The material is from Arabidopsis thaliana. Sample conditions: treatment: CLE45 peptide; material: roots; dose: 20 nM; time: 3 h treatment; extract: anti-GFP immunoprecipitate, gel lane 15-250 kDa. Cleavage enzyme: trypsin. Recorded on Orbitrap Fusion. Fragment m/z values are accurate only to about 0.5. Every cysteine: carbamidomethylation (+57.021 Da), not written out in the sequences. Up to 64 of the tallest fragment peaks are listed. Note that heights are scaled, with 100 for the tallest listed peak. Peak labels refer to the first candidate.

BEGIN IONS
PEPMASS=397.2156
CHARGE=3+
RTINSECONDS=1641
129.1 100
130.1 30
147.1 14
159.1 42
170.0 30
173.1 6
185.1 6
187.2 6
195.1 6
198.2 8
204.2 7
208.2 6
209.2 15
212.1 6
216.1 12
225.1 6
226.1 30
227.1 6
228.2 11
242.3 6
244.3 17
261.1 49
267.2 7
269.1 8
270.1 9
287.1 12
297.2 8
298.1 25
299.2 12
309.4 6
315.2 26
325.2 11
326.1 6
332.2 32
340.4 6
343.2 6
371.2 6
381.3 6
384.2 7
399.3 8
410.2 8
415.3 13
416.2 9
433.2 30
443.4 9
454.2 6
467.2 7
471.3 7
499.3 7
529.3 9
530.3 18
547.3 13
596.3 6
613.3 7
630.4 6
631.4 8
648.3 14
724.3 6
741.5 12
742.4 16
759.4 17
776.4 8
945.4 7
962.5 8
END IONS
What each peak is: 147.1 y1, 261.1 y2, 332.2 y3, 433.2 y4, 547.3 y5, 648.3 y6, 776.4 y7, 962.5 y8, 228.2 b2, 129.1 y1-H2O, 315.2 y3-NH3, 415.3 y4-H2O, 529.3 y5-H2O, 530.3 y5-NH3, 759.4 y7-NH3, 159.1 immonium W
Putative IDs:
1. VKWQTNTANK 99%
Calculated monoisotopic mass: 1188.6251 Da | Precursor error: -0.1 ppm | Explained intensity: 46% | Measured neutral mass: 1188.625 Da